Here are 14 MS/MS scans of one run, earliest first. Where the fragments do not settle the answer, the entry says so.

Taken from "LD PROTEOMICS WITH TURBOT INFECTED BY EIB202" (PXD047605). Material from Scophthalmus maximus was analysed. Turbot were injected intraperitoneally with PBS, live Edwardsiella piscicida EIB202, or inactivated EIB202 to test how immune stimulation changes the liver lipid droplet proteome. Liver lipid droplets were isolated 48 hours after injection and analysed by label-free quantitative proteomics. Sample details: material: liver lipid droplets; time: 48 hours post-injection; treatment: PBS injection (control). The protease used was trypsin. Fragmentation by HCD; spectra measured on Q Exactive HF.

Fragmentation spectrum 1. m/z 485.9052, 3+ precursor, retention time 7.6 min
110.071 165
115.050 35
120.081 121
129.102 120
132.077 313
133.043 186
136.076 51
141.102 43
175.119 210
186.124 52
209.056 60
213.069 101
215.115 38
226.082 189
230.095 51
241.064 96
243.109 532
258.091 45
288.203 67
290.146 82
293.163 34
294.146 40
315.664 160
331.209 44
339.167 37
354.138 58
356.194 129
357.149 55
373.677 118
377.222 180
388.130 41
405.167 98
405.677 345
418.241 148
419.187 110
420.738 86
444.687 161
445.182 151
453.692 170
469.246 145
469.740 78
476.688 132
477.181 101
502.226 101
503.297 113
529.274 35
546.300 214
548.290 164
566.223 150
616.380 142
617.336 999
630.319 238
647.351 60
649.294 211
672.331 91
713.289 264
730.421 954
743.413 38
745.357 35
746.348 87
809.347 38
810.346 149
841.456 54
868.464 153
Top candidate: KNH(+57.02)ENEVMELR
Posterior probability: 20%
Not ruled out: KNHENE(+57.02)VMELR (confidence 5%); K(+57.02)NHENEVMELR (confidence 5%); something else (confidence 70%)
The doubt is over which residue is modified.
Matched peaks under the best match: 110.071 imm H, 175.119 y1, 288.203 y2, 315.664 y5-17(2+), 548.290 y4, 630.319 y5-17, 647.351 y5, 809.347 b6

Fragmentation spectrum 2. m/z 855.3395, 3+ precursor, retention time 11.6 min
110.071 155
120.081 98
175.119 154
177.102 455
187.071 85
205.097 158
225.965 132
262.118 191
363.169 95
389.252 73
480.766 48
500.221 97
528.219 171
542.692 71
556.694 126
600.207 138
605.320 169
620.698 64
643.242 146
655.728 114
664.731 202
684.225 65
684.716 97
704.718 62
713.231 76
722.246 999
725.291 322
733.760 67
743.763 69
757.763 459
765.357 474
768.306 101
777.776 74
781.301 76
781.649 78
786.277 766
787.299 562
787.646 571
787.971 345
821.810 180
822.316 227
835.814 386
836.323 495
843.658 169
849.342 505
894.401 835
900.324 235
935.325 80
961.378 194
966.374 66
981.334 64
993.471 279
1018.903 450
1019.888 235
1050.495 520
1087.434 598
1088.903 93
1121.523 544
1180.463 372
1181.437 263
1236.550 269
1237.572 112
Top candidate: GFGEHDC(+57.02)DH(+57.02)SEDAGVEC(+57.02)SETIR
Posterior probability: 65%
Not ruled out: GFGEHDC(+57.02)D(+57.02)HSEDAGVEC(+57.02)SETIR (confidence 10%); something else (confidence 25%)
The doubt is over which residue is modified.
Matched peaks under the best match: 110.071 imm H, 120.081 imm F, 175.119 y1, 177.102 a2, 187.071 internal GE, 205.097 b2, 262.118 b3, 389.252 y3, 500.221 a5, 528.219 b5, 556.694 b9(2+), 600.207 b10(2+), 605.320 y5, 643.242 b6, 655.728 b11-18(2+), 664.731 b11(2+), 713.231 b12-18(2+), 722.246 b12(2+), 757.763 b13(2+), 765.357 y6, 768.306 y19(3+), 786.277 b14(2+), 835.814 b15(2+), 836.323 b15(2+)+i, 849.342 parent-18(3+), 894.401 y7, 900.324 b16(2+), 961.378 y16(2+), 993.471 y8, 1018.903 y17(2+), 1050.495 y9, 1087.434 y18(2+), 1121.523 y10, 1180.463 y20(2+), 1236.550 y11

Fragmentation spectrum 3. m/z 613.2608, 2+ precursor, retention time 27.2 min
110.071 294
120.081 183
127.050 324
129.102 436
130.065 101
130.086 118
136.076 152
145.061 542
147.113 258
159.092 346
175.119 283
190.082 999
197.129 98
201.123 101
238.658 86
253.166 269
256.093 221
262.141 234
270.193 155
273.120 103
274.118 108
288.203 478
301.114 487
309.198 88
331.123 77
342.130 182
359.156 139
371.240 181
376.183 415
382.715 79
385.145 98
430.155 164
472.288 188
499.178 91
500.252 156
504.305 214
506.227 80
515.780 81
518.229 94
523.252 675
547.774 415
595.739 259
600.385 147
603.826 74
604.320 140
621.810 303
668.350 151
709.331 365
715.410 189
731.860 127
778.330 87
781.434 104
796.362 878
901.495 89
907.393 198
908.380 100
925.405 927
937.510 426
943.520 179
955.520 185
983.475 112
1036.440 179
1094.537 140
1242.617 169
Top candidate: (+57.02)-DQESWFNDK
Posterior probability: 75%
Not ruled out: something else (confidence 25%)
Matched peaks: 120.081 imm F, 129.102 y1-18, 130.086 y1-17, 145.061 a1, 147.113 y1, 159.092 imm W, 262.141 y2, 273.120 a2, 274.118 internal SW, 301.114 b2, 359.156 y3-17, 376.183 y3, 430.155 b3, 499.178 b4-18, 506.227 y4-17, 518.229 y8-18(2+), 523.252 y4, 709.331 y5, 796.362 y6, 907.393 y7-18, 908.380 y7-17, 925.405 y7, 1036.440 y8-17

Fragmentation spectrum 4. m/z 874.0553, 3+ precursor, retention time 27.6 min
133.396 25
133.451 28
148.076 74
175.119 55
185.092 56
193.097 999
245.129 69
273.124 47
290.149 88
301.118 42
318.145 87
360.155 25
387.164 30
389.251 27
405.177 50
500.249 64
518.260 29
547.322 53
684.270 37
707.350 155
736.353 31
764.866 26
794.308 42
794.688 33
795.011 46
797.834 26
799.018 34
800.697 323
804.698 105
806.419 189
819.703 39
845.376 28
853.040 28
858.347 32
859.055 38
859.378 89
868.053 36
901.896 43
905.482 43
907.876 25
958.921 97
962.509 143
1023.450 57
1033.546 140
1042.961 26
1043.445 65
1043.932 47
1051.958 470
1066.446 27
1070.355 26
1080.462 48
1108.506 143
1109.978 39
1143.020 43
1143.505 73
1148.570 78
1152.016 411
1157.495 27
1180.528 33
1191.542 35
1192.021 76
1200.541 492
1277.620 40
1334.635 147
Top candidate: (+57.02)-YPSIGENNC(+57.02)GHGEDAGVVC(+57.02)SATIR
Posterior probability: 70%
Not ruled out: something else (confidence 30%)
Matched peaks: 175.119 y1, 185.092 internal PS, 193.097 a1, 290.149 a2, 318.145 b2, 387.164 b3-18, 389.251 y3, 405.177 b3, 500.249 b4-18, 518.260 b4, 547.322 y5, 707.350 y6, 736.353 y14(2+), 764.866 y15(2+), 794.308 b14(2+), 800.697 y23(3+), 806.419 y7, 858.347 b16(2+), 868.053 parent-18(3+), 901.896 y17(2+), 905.482 y8, 907.876 b17(2+), 958.921 y18(2+), 962.509 y9, 1023.450 y19(2+), 1033.546 y10, 1042.961 y20-18(2+), 1043.445 y20-17(2+), 1051.958 y20(2+), 1108.506 y21(2+), 1143.020 y22-18(2+), 1143.505 y22-17(2+), 1148.570 y11, 1152.016 y22(2+), 1191.542 y23-18(2+), 1192.021 y23-17(2+), 1200.541 y23(2+), 1277.620 y12, 1334.635 y13

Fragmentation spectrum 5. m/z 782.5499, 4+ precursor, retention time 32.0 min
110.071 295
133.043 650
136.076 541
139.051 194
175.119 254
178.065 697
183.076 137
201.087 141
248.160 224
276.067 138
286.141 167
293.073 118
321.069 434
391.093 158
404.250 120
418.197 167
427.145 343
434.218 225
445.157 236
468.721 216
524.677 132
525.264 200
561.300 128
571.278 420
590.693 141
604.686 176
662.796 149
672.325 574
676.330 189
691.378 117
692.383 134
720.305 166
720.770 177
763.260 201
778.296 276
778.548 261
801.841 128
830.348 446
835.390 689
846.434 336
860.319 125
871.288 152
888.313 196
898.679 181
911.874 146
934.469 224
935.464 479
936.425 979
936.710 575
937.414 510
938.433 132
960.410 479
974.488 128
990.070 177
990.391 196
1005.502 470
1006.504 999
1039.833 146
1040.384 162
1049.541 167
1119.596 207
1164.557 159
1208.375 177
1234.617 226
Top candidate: C(+57.02)C(+57.02)LD(-18.01)GYHC(+57.02)C(+57.02)PYGYDC(+57.02)DLTYTHC(+57.02)VR
Posterior probability: 85%
Not ruled out: something else (confidence 15%)
Theoretical neutral mass: 3126.1646 Da
Cleavages seen: 18 of 23
Residues whose order the peaks leave open: D4-H7, C22-V23
Matched peaks: 110.071 imm H, 133.043 a1, 136.076 imm Y, 175.119 y1, 276.067 internal DC(+57.02), 286.141 y4(2+), 293.073 a2, 321.069 b2, 391.093 internal DC(+57.02)D, 418.197 y6(2+), 434.218 y3, 468.721 y7(2+), 524.677 b8(2+), 525.264 y8(2+), 571.278 y4, 604.686 b9(2+), 662.796 y10(2+), 672.325 y5, 720.305 y11(2+), 763.260 b12(2+), 778.296 parent-17(4+), 778.548 parent-17(4+)+i, 801.841 y12(2+), 830.348 y13(2+), 835.390 y6, 860.319 a7, 888.313 b7, 898.679 y21(3+), 911.874 y14(2+), 960.410 y15(2+), 1039.833 b16(2+), 1164.557 y9, 1208.375 b9

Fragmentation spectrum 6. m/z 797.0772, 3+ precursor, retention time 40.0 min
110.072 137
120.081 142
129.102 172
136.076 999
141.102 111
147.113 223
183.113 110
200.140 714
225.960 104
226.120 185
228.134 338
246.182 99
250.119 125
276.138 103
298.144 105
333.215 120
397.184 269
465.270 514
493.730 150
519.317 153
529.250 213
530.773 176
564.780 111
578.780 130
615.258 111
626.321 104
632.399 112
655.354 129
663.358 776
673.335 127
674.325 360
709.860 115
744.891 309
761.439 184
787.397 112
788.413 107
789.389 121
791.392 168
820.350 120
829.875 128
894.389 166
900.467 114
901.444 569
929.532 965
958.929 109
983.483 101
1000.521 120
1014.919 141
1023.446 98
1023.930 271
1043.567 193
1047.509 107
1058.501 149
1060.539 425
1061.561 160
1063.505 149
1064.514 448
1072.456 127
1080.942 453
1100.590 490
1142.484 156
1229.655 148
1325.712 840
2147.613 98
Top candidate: KM(+15.99)PSN(+0.98)VINYPQGNPAELSVSVK
Posterior probability: 70%
Not ruled out: KM(+15.99)PSNVIN(+0.98)YPQGNPAELSVSVK (confidence 20%)
The doubt is over which residue is modified.
Matched peaks under the best match: 129.102 y1-18, 136.076 imm Y, 147.113 y1, 200.140 internal IN-28, 226.120 internal PQ, 228.134 internal IN, 246.182 y2, 276.138 b2, 333.215 y3, 397.184 internal PQGN, 465.270 y9(2+), 519.317 y5, 632.399 y6, 663.358 y13(2+), 674.325 b6, 744.891 y14(2+), 761.439 y7, 787.397 b7, 791.392 parent-17(3+), 901.444 b8, 929.532 y9, 1000.521 y19-17(2+), 1043.567 y10, 1063.505 b20-18(2+), 1064.514 b9, 1100.590 y11, 1325.712 y13

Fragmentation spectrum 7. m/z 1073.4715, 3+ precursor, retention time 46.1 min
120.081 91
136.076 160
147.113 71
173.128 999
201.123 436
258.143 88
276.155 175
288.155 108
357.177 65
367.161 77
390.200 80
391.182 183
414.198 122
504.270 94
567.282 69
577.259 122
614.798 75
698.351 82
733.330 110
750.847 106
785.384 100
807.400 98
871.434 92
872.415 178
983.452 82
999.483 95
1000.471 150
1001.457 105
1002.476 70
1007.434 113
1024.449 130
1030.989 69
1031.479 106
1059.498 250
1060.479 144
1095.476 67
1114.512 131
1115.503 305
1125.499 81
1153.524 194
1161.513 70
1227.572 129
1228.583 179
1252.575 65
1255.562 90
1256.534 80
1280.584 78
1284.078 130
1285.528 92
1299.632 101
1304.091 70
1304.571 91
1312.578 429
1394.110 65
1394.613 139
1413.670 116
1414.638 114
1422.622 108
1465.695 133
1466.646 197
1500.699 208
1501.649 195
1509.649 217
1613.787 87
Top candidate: TVSSGYGGGM(+15.99)GMGGGGFELSNALDQSSGHLN(+0.98)EK
Posterior probability: 75%
Not ruled out: TVSSGYGGGMGM(+15.99)GGGGFELSNALDQSSGHLN(+0.98)EK (confidence 20%)
The doubt is over which residue is modified.
Matched peaks under the best match: 120.081 imm F, 136.076 imm Y, 147.113 y1, 173.128 a2, 201.123 b2, 258.143 y2-18, 276.155 y2, 288.155 b3, 357.177 b4-18, 391.182 y3, 414.198 b5-18, 504.270 y4, 577.259 b6-18, 614.798 y11(2+), 698.351 y6, 750.847 y14(2+), 785.384 y7, 807.400 y15(2+), 872.415 y8, 983.452 y9-17, 1000.471 y9, 1002.476 y19(2+), 1030.989 y20(2+), 1059.498 y21(2+), 1115.503 y10, 1153.524 y23(2+), 1228.583 y11, 1255.562 y25(2+), 1280.584 y27-64(2+), 1284.078 y26(2+), 1299.632 y12, 1312.578 y27(2+), 1394.110 y28(2+), 1394.613 y28(2+)+i, 1413.670 y13, 1414.638 b30(2+), 1422.622 y29(2+), 1500.699 y14, 1509.649 y31(2+), 1613.787 y15

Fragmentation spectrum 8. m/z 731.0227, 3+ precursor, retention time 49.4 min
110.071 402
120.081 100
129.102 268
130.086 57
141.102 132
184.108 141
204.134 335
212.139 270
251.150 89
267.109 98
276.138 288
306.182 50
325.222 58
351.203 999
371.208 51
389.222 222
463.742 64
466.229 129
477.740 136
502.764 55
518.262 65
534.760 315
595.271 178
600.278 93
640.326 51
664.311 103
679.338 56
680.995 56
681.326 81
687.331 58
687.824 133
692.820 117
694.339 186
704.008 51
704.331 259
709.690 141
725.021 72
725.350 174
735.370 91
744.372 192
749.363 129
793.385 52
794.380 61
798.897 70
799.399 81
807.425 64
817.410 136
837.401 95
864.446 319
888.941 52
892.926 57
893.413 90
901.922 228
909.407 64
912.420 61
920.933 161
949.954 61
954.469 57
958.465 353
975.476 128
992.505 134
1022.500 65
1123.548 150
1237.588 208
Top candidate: unidentified

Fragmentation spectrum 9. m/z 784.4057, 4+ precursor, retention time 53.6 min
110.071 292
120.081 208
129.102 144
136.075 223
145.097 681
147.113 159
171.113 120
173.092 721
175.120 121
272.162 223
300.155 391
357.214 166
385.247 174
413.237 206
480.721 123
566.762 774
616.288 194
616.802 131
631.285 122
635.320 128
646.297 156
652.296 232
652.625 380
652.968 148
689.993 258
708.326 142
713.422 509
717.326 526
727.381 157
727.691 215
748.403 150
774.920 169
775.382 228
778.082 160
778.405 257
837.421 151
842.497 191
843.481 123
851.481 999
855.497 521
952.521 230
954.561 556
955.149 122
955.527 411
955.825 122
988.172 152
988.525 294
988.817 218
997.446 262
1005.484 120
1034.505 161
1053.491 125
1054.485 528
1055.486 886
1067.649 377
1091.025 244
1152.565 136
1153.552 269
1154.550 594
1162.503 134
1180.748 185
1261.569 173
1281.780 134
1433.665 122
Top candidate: TAVID(-18.01)HHNFDVSDPGEHTLIVAAPENLLK
Posterior probability: 20%
Not ruled out: TAVIDHHNFD(-18.01)VSDPGEHTLIVAAPENLLK (confidence 20%); something else (confidence 60%)
The doubt is over which residue is modified.
Matched peaks under the best match: 110.071 imm H, 120.081 imm F, 129.102 y1-18, 145.097 a2, 147.113 y1, 171.113 internal AV, 173.092 b2, 272.162 b3, 357.214 y6(2+), 385.247 b4, 566.762 b10(2+), 616.288 b11(2+), 635.320 internal PGEHTL, 652.296 b18(3+), 652.625 b18(3+)+i, 689.993 b19(3+), 708.326 b13-18(2+), 713.422 y6, 717.326 b13(2+), 727.691 b20(3+), 851.481 y16(2+), 855.497 y8, 952.521 y18(2+), 954.561 y9, 955.149 y26(3+), 988.172 y27(3+), 1067.649 y10, 1091.025 b20(2+), 1180.748 y11, 1281.780 y12, 1433.665 b13

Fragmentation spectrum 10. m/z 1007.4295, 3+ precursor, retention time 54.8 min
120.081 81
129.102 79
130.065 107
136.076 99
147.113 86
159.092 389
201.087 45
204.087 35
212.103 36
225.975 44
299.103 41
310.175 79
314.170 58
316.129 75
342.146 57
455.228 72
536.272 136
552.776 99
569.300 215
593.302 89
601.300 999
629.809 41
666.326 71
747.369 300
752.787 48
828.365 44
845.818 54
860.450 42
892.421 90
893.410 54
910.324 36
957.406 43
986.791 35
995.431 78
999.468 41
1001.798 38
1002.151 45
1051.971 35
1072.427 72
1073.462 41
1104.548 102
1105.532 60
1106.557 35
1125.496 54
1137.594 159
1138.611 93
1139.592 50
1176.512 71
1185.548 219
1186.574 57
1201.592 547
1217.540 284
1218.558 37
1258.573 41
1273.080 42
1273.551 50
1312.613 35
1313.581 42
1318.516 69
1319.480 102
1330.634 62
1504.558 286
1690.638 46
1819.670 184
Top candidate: KPE(+57.02)DWDEDMDGEWEPPM(+15.99)IPNPEYK
Posterior probability: 25%
Not ruled out: KPED(+57.02)WDEDMDGEWEPPM(+15.99)IPNPEYK (confidence 15%); KPEDWD(+57.02)EDMDGEWEPPM(+15.99)IPNPEYK (confidence 15%); (+57.02)-KPEDWDEDMDGEWEPPM(+15.99)IPNPEYK (confidence 5%); something else (confidence 40%)
The doubt is over which residue is modified.
Matched peaks under the best match: 129.102 y1-18, 136.076 imm Y, 147.113 y1, 159.092 imm W, 212.103 internal PN, 310.175 y2, 316.129 internal EW, 342.146 internal PPM(+15.99), 536.272 y4, 552.776 y9(2+), 569.300 y10-64(2+), 601.300 y10(2+), 666.326 internal PPM(+15.99)IPN, 747.369 y6, 752.787 b12(2+), 828.365 b6, 845.818 b13(2+), 860.450 y7, 910.324 b14(2+), 957.406 b7, 1072.427 b8, 1104.548 y9, 1137.594 y10-64, 1201.592 y10, 1312.613 y11-18, 1330.634 y11, 1504.558 b12, 1690.638 b13, 1819.670 b14

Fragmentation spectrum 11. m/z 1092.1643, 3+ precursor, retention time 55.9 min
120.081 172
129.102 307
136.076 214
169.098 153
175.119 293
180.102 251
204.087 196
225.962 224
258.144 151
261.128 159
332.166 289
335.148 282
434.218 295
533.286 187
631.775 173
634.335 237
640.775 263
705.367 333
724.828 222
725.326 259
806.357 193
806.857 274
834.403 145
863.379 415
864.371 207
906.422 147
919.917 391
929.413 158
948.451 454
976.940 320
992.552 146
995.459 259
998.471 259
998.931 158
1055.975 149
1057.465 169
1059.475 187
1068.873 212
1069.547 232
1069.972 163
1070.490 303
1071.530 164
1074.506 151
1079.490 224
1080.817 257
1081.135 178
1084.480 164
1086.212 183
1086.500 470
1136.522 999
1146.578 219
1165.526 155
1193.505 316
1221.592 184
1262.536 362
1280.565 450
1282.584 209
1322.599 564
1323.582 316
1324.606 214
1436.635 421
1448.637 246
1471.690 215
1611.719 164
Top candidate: VEFH(+57.02)HGDQWSPAYNLNWGMNEATVVC(+57.02)R
Posterior probability: 25%
Not ruled out: VEFHH(+57.02)GDQWSPAYNLNWGMNEATVVC(+57.02)R (confidence 25%); (+57.02)-VEFHHGDQWSPAYNLNWGMNEATVVC(+57.02)R (confidence 10%); something else (confidence 40%)
The doubt is over which residue is modified.
Matched peaks under the best match: 120.081 imm F, 136.076 imm Y, 169.098 internal PA, 175.119 y1, 335.148 y2, 434.218 y3, 533.286 y4, 631.775 b10-18(2+), 634.335 y5, 640.775 b10(2+), 705.367 y6, 724.828 b12(2+), 725.326 b12(2+)+i, 806.357 b13(2+), 806.857 b13(2+)+i, 834.403 y7, 863.379 b14(2+), 919.917 b15(2+), 948.451 y8, 976.940 b16(2+), 1069.972 b17(2+), 1079.490 y9, 1086.500 parent-17(3+), 1136.522 y10, 1193.505 b9, 1262.536 b10-18, 1280.565 b10, 1322.599 y11, 1436.635 y12, 1448.637 b12, 1611.719 b13

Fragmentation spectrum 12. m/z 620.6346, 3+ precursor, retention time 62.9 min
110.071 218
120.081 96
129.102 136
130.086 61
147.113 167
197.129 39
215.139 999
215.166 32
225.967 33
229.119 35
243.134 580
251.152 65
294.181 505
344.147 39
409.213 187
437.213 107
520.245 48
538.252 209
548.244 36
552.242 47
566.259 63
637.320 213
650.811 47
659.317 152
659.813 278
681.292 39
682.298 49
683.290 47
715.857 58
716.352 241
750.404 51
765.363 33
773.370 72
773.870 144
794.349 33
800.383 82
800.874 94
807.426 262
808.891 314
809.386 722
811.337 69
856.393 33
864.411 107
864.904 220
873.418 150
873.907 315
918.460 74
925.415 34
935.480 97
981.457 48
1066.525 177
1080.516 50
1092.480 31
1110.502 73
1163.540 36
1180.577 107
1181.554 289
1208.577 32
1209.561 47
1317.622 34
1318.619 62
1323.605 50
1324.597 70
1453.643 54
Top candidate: LEADLHN(+0.98)MQGLVEDFK
Posterior probability: 98%
Theoretical neutral mass: 1858.8771 Da
Cleavages seen: 15 of 15
Residues whose order the peaks leave open: none
Matched peaks: 110.071 imm H, 120.081 imm F, 129.102 y1-18, 130.086 y1-17, 147.113 y1, 215.139 a2, 229.119 internal DL, 243.134 b2, 251.152 internal LH, 294.181 y2, 344.147 internal VED, 409.213 y3, 437.213 internal ADLH, 520.245 y4-18, 538.252 y4, 637.320 y5, 650.811 y11-18(2+), 659.813 y11(2+), 716.352 y12(2+), 750.404 y6, 773.870 y13(2+), 800.383 y14-18(2+), 800.874 y14-17(2+), 807.426 y7, 809.386 y14(2+), 864.904 y15-18(2+), 873.907 y15(2+), 918.460 y8-17, 925.415 b8, 935.480 y8, 1066.525 y9, 1092.480 b10-18, 1110.502 b10, 1163.540 y10-18, 1181.554 y10, 1318.619 y11

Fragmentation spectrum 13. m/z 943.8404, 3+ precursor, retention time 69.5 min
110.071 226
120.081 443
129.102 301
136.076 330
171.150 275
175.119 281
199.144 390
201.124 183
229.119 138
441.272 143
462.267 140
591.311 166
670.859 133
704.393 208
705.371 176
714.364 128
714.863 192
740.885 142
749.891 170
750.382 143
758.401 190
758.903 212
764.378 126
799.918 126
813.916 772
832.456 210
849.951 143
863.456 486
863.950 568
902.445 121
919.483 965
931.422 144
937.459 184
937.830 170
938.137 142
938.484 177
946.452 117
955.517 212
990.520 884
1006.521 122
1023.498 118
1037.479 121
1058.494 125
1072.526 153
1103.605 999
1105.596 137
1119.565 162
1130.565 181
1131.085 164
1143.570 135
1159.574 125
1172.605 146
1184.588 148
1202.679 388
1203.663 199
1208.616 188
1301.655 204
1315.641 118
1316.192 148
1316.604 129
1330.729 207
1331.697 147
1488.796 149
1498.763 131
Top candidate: VVLEKPFGHDFASAQVLASQLESSLR isolated at M+1
Posterior probability: 99%
Theoretical neutral mass: 2827.4868 Da
Cleavages seen: 15 of 25
Residues whose order the peaks leave open: L3-E4, P6-A12, S23-L25
Matched peaks: 110.071 imm H, 120.081 imm F, 171.150 a2, 175.119 y1, 199.144 b2, 201.124 internal SL, 441.272 b4, 462.267 y4, 591.311 y5, 670.859 b12(2+), 704.393 y6, 705.371 b13-18(2+), 714.364 b13(2+), 714.863 b13(2+)+i, 740.885 b14-18(2+), 749.891 b14(2+), 813.916 b15(2+), 832.456 y7, 863.456 b16(2+), 863.950 b16(2+)+i, 902.445 y8-17, 919.483 y8, 937.830 parent-17(3+), 955.517 b18(2+), 990.520 y9, 1103.605 y10, 1130.565 y21(2+), 1202.679 y11, 1330.729 y12, 1488.796 y14, 1498.763 b14

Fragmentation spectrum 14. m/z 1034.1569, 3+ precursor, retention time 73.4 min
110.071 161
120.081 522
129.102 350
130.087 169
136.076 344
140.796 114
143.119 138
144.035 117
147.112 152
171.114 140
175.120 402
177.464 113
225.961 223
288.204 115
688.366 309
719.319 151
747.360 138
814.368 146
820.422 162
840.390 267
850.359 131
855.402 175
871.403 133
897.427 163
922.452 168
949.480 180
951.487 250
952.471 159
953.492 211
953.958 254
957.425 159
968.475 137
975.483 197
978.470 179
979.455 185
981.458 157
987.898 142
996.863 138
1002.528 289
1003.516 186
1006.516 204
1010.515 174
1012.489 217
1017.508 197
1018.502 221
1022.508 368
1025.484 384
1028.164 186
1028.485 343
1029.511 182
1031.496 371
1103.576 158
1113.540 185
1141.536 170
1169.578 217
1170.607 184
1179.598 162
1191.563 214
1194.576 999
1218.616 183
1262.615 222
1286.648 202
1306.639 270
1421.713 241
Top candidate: KPVFSNDTITN(+0.98)SENMNIYDDIDADVLR
Posterior probability: 50%
Not ruled out: KPVFSNDTITNSEN(+0.98)MNIYDDIDADVLR (confidence 15%); KPVFSNDTITNSENMNIYDDIDADVLR isolated at M+1 (confidence 15%); KPVFSN(+0.98)DTITNSENMNIYDDIDADVLR (confidence 5%); something else (confidence 15%)
Matched peaks under the best match: 120.081 imm F, 136.076 imm Y, 175.120 y1, 288.204 y2, 688.366 y6, 840.390 b15(2+), 953.958 b17(2+), 1002.528 b9, 1028.164 parent-18(3+), 1028.485 parent-17(3+), 1031.496 y9, 1103.576 b10, 1194.576 y10, 1218.616 b11, 1421.713 y12